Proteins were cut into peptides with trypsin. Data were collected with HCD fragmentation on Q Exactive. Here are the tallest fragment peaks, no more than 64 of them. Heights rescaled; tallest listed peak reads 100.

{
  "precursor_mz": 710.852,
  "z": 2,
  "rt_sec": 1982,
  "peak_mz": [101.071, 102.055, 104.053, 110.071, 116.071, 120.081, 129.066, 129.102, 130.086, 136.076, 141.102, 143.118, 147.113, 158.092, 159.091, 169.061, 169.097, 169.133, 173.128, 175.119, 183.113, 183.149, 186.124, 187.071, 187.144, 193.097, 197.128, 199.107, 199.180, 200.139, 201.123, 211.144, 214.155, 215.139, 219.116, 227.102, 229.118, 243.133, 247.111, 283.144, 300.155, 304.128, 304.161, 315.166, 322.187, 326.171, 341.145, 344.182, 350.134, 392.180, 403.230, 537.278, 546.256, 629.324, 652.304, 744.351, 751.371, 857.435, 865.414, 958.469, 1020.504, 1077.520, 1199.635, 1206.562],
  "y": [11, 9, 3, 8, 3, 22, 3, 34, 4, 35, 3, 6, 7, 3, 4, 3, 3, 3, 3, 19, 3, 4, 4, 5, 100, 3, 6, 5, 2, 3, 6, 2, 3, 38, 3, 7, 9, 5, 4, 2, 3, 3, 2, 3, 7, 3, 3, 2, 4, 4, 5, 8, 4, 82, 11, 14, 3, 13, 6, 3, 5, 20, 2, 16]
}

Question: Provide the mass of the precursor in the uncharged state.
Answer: With 1.00728 as the proton mass, (m/z − 1.00728) × 2 = 1419.689 Da.

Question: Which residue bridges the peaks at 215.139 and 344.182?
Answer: For a gap of 129.043, the match is glutamate (E), with residue mass 129.043.

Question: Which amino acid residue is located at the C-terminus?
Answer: R = arginine.

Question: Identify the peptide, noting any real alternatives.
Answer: TLEGYLDPEVER
Match confidence: high
Next best: none

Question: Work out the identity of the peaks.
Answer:
  175.12 y1 +R
  304.16 y2 +E
  403.23 y3 +V
  629.32 y5 +PE
  744.35 y6 +D
  857.44 y7 +L
  1020.50 y8 +Y
  1077.52 y9 +G
  1206.56 y10 +E
  215.14 b2 +TL
  344.18 b3 +E
  158.09 y1-NH3
  197.13 b2-H2O
  326.17 b3-H2O
  546.26 b5-H2O
  187.14 a2
  169.06 int. EG-H2O
  187.07 int. EG
  199.11 int. PE-CO
  227.10 int. PE
  243.13 int. LE
  300.16 int. LEG
  350.13 int. EGY
  102.06 imm(E)
  136.08 imm(Y)
Likely co-fragmented peptide: IDYVM[+15.9949]VEGDPENVDAQYR (3+), giving b2 229.12, b3 392.18, y4 537.28, y5 652.30, y6 751.37, y7 865.41